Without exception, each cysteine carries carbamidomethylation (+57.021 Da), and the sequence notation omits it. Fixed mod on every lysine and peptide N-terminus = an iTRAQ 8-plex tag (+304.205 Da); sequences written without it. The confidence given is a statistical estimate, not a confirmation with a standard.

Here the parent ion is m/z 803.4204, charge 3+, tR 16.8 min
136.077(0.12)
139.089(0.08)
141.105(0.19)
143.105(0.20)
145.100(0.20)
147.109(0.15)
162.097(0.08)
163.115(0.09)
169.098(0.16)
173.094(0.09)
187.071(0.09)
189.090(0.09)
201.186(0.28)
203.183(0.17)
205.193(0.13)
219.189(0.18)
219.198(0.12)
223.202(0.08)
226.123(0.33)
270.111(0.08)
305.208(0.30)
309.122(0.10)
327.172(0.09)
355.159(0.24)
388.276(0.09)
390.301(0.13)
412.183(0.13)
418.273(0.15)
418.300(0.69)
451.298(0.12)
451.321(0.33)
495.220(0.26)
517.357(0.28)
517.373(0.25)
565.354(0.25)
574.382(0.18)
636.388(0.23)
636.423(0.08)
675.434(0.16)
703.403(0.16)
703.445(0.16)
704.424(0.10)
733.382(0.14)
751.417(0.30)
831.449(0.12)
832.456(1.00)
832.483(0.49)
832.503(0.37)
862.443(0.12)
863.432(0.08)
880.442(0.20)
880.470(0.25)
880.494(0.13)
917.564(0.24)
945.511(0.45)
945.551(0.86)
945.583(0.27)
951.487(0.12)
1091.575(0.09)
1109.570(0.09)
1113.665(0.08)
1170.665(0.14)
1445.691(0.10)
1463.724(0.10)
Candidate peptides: {"IVGEEIPAGEGTAEDANK": 0.99}
Modified residues: only the fixed ones
Theoretical neutral mass: 2407.2692 Da
Precursor mass error: -12.4 ppm
Explained intensity: 42%
Bond coverage: 14 of 17
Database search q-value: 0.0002
Species: Arachis hypogaea
Neutral mass: 2407.239 Da
Order taken from the database: P7-A8, G11-T12
Matched peaks: {"int(PAGE)": 355.159, "a1": 390.301, "int(PAGEG)": 412.183, "b1": 418.300, "y1": 451.321, "b2": 517.373, "y2": 565.354, "b3": 574.382, "y3": 636.388, "y4": 751.417, "b5": 832.483, "y5-18": 862.443, "y5-17": 863.432, "y5": 880.470, "a6": 917.564, "b6": 945.551, "y6": 951.487, "y8-18": 1091.575, "y8": 1109.570, "b8": 1113.665, "b9": 1170.665, "y12-18": 1445.691, "y12": 1463.724}

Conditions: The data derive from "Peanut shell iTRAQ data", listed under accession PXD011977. The sample comes from Arachis hypogaea. Sample details: run type: fraction series; material: shell; extract: high-pH reversed-phase peptide fraction; itraq channels: mixed treatment conditions. Digestion protease: trypsin. Instrument of acquisition: TripleTOF 5600.